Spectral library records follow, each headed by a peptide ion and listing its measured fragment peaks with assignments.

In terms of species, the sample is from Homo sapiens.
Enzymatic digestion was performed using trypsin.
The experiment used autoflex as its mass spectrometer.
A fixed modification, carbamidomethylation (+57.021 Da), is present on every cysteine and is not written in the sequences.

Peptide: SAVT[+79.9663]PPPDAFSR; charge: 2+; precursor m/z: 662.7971
236.140 2
255.159 5
258.143 4 b3
264.168 3
274.177 3
298.099 4
323.171 6
333.186 3
339.165 3
341.180 20 b4-H3PO4
343.122 3
352.206 3
369.081 3
395.193 6 y7++
407.191 2 internal PPPD
410.238 4
431.191 4 internal PDAF
438.234 19 b5-H3PO4
439.155 5 b4
439.232 3
441.165 3
443.252 3
443.725 29 y8++
473.220 3
475.168 2
480.264 2 y4
481.257 3
481.295 4
485.238 19 y9-H3PO4++
490.263 3
499.736 4
519.757 4
534.236 2 y9++
534.542 2
534.773 10 y10-H3PO4++
534.790 3
535.278 31 b6-H3PO4
536.291 4
538.833 3
540.779 6
554.175 3
570.290 4 y11-H3PO4++
575.789 5
583.766 3 y10++
598.765 3
599.341 4
604.807 7
606.319 7
606.340 4
606.585 2
606.772 4
613.279 3
613.809 100 prec-H3PO4++
614.330 4
619.281 6 y11++
623.246 3
627.231 4
630.764 3
631.303 3
633.259 4 b6
635.754 2
638.251 3
640.968 4
644.264 4
645.253 4
653.269 3
654.786 3
664.750 3
676.332 3
692.337 24 y6
693.279 3
696.281 5
723.251 2
737.346 3
739.318 2
753.459 6
773.876 2
789.387 39 y7
790.390 46
792.360 3
794.276 3
805.332 2
810.390 3
817.334 2
832.495 3
886.440 91 y8
887.479 2
888.424 3
953.513 3
969.474 18 y9-H3PO4
969.501 3
972.484 3
997.453 2
997.492 3
998.479 2
1049.433 2 y9-H2O
1067.447 7 y9
1068.469 6
1149.394 2
1435.960 3
Assignment confidence: 0.99

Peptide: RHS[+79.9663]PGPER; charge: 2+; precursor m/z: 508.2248
269.125 2
277.141 7 b2-NH3
294.168 2 b2
295.170 3
318.169 3
329.135 3
345.180 2
346.154 1
363.188 31 b3-H3PO4
368.236 2
375.141 3
381.687 3
389.244 3
401.209 1 y3
402.208 2
417.255 1
447.213 2
450.724 6
450.746 1
451.242 3
455.259 2
458.237 2 y4
459.237 100 prec-H3PO4++
460.194 2
461.169 2 b3
468.239 18
470.554 3
470.697 3
472.215 3
482.213 2
487.127 2
499.715 3 prec-NH3++
505.884 1
512.295 1
515.894 4
518.301 2
524.234 1
537.274 2 y5-H2O
538.266 2 y5-NH3
555.287 37 y5
578.275 2
595.265 4
607.285 1
615.238 2 b5
624.304 8 y6-H3PO4
631.335 3
632.314 1
641.328 1
642.319 2
643.307 1
673.422 2
697.348 2
715.360 1
720.365 1
722.272 1
723.284 3
743.354 3 b7-H3PO4
755.327 1
761.379 3 y7-H3PO4
762.364 5
771.356 4
778.393 4
789.352 5
841.330 2 b7
861.341 2
Assignment confidence: 0.99

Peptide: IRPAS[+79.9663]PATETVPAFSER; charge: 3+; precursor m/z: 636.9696
253.160 2
267.149 2
268.129 1
311.117 1
332.147 2
350.219 2 b3-NH3
353.181 1
353.677 5 y6++
354.189 2
354.685 3
373.187 1
400.192 2
413.208 2
437.709 2 b8++
444.232 2
444.242 2
447.704 2
453.242 2 b9-H3PO4++
482.220 3
490.242 3
493.226 2 b9-H2O++
494.285 1
502.232 5 b9++
507.300 6 b5-H3PO4
521.737 2
527.258 2
535.743 2
535.792 2
538.260 5 y4
539.302 2
543.746 4 b10-H2O++
543.759 2
544.258 6
545.758 2
552.757 2 b10++
559.316 1
568.788 2 y10++
579.290 2
579.782 2
586.713 2
588.292 2
588.801 4
589.257 2
593.285 5 b11-H2O++
594.280 2
601.316 1
603.182 2
605.276 1 b5
605.575 3
608.346 1
609.303 5 y5
609.756 2
619.338 1
622.325 1
622.861 2
630.958 3
631.307 3 prec-NH3+++
638.662 1
652.269 1
667.230 1
682.381 2
689.347 1
692.810 2
693.329 2
704.247 1
706.348 100 y6
707.403 2
714.348 2
717.835 2
724.300 2
731.787 2
732.769 2
745.327 1
759.417 1
771.341 2
773.366 8 b7
778.429 2
805.411 7 y7
808.410 1
820.350 1
823.842 1
829.412 1
856.392 3 b8-H2O
875.428 1
882.406 2
888.363 2
897.339 1
906.465 8 y8
912.435 1
974.423 2
1003.455 5 b9
1035.503 1 y9
1035.596 2
1036.505 2
1087.491 2
1104.529 2
1136.550 2 y10
1203.557 2
1203.573 1 b11
1204.580 2
Assignment confidence: 0.99

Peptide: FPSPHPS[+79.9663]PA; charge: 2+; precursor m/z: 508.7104
187.109 9 y2
245.123 18
265.058 12 internal PS[+79.9663]
267.113 7
278.133 5
284.124 26
293.641 7
301.117 7
304.140 9 internal SPH-H2O
322.152 11 internal SPH
353.181 25 y4-H3PO4
366.673 9 b7-H3PO4++
371.187 11
380.129 5
386.189 31 y8-H3PO4++
391.214 8
401.193 7
413.092 13
416.691 5
419.200 33 internal PSPH
424.707 7
426.174 10 y8-H2O++
429.215 7 b4
431.197 17
434.987 5
435.178 61 y8++
436.189 9
440.200 9
440.708 9
445.233 9
446.206 9
451.151 26 y4
452.161 11
452.205 20
452.218 6
459.725 16 prec-H3PO4++
461.214 42
468.725 7
470.253 5
471.252 7
473.690 6
485.308 6
488.217 9
488.232 6
490.238 24 y5-H3PO4
490.368 5
499.711 12 prec-H2O++
501.699 8
510.640 9
511.710 4
516.263 7
522.324 11
548.271 7 b5-H2O
566.272 56 b5
571.346 7
577.266 7
585.271 13
585.284 7
585.296 8
586.202 13
586.283 18
587.289 40 y6-H3PO4
588.207 24
588.228 8 y5
588.246 5
590.222 6
614.166 7
630.355 18
630.372 5
631.180 5
650.244 7
655.286 9
656.309 15
656.333 5
663.336 7 b6
674.321 37 y7-H3PO4
685.264 38 y6
685.285 7
687.281 7
688.221 6
732.337 29 b7-H3PO4
741.374 5
748.332 6
754.291 6 y7-H2O
764.355 5
765.315 5
771.354 7
771.376 33 y8-H3PO4
772.274 4
772.296 78 y7
773.274 5
773.375 8
777.355 7
786.160 8
789.357 5
789.375 6
839.369 5
852.341 5
869.348 100 y8
870.384 18
Assignment confidence: 0.99

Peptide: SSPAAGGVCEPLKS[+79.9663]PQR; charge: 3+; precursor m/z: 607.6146
265.743 2
327.175 3
338.137 2
384.181 3
386.203 3
400.232 5 y3
454.196 3
503.174 2
516.934 5
522.263 2
527.794 3
528.240 2 b7
536.211 3
547.632 3
549.593 100 y15+++
549.665 1
550.249 3
550.379 3
551.119 1
552.980 1
563.926 4
565.305 2
568.231 1
568.581 3
571.934 2
573.599 3
575.195 4
575.509 4
576.274 3
576.293 2
578.935 2
579.756 2
593.277 1
601.610 5 prec-H2O+++
601.943 6 prec-NH3+++
602.954 4
613.267 2
625.312 2
628.836 4
646.825 2
647.315 1 y10++
655.833 6
675.816 8 y11++
679.293 3
681.829 2
690.333 2
690.855 3 y13-H3PO4++
695.320 3 y5
697.331 3
699.858 2
704.326 36 y12++
710.697 1
721.432 3
723.328 2
726.370 11 y14-H3PO4++
727.300 3
728.369 2
729.762 3
731.113 1
739.837 13 y13++
740.361 2
742.323 5
752.308 2
774.892 10 b16-H3PO4++
775.360 28 y14++
775.904 2
776.410 3
779.001 1
780.288 1
786.297 2
789.317 1
789.867 4
790.479 1
791.797 2
807.500 2
808.424 1 y6
816.870 2
823.770 2
823.888 35 y15++
825.364 5
838.387 3
841.363 4
859.388 2
869.905 3
905.471 2 y7
907.424 2
916.366 3 b10
923.467 1
934.439 2
952.446 2
1023.419 1
1081.551 1
1096.550 2 y9-H3PO4
1097.548 3 y9-H3PO4 isotope
1116.587 1
Assignment confidence: 0.99